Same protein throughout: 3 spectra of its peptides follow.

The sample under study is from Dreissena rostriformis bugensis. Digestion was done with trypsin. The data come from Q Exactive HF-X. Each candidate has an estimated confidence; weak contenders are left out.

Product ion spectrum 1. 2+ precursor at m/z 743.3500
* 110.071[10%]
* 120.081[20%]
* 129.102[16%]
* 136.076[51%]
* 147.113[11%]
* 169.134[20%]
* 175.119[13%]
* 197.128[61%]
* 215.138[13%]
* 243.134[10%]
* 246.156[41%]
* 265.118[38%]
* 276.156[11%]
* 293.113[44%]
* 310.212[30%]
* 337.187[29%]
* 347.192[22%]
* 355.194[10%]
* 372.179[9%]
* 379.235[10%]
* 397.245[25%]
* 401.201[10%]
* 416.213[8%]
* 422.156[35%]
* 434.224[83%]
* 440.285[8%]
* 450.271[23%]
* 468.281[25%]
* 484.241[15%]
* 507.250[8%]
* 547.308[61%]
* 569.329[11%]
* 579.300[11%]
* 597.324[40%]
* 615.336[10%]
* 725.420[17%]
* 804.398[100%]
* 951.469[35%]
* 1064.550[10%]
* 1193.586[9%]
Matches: {"YEELFPQFADAR": "almost certain"}
Marked peaks: {"F immonium": 120.081, "Y immonium": 136.076, "y1": 175.119, "internal EL-CO": 215.138, "internal EL": 243.134, "y2": 246.156, "a2": 265.118, "b2": 293.113, "internal EEL": 372.179, "b3": 422.156, "y7": 804.398, "y8": 951.469, "y9": 1064.550, "y10": 1193.586}

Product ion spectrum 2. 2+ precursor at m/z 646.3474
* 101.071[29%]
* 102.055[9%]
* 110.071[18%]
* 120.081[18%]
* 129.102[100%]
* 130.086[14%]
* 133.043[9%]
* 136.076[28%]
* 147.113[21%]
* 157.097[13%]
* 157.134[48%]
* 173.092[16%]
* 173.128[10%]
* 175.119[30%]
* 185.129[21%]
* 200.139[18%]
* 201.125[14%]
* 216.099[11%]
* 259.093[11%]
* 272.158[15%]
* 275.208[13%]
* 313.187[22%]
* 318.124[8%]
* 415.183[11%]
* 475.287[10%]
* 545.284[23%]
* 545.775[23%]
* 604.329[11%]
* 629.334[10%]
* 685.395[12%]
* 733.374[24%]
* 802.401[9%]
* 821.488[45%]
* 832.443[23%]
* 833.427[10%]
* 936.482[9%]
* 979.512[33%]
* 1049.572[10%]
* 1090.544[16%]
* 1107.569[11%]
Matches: {"AIQFVEEAEKK": "almost certain"}
Marked peaks: {"Q immonium": 101.071, "E immonium": 102.055, "F immonium": 120.081, "y1-H2O": 129.102, "y1-NH3": 130.086, "y1": 147.113, "a2": 157.134, "b2": 185.129, "internal EE": 259.093, "y2": 275.208, "b3": 313.187, "y4": 475.287, "y9-H2O 2+": 545.284, "y9-NH3 2+": 545.775, "y5": 604.329, "y6": 733.374, "y7": 832.443, "y8": 979.512, "y9-NH3": 1090.544, "y9": 1107.569}

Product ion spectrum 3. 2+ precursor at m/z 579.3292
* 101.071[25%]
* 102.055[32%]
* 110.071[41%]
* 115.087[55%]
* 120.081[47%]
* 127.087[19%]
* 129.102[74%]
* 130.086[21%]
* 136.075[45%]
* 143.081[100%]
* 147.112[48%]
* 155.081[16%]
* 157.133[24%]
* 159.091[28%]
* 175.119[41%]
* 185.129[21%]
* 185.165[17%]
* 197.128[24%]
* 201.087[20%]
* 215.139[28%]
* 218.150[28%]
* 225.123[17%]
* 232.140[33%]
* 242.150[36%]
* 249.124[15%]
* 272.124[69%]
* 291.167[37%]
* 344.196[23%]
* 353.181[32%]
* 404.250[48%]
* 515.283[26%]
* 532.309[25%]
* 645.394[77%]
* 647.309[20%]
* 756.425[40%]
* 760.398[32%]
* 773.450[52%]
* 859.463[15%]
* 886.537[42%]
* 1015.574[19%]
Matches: {"AAELQLQLGSK": "almost certain"}
Marked peaks: {"Q immonium": 101.071, "E immonium": 102.055, "a2": 115.087, "y1-H2O": 129.102, "y1-NH3": 130.086, "b2": 143.081, "y1": 147.112, "internal AE": 201.087, "internal LQ": 242.150, "b3": 272.124, "y3": 291.167, "y4": 404.250, "y5-NH3": 515.283, "y5": 532.309, "y6": 645.394, "y7-NH3": 756.425, "y7": 773.450, "y8": 886.537, "y9": 1015.574}

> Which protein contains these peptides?
Alpha-soluble NSF attachment protein (DPMN_101682, A0A9D4R8J9, Dreissena polymorpha).

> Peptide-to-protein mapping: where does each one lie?
AIQFVEEAEKK (8-18), AAELQLQLGSK (66-76), YEELFPQFADAR (226-237).

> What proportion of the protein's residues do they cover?
covered=34; length=291 residues; coverage=12%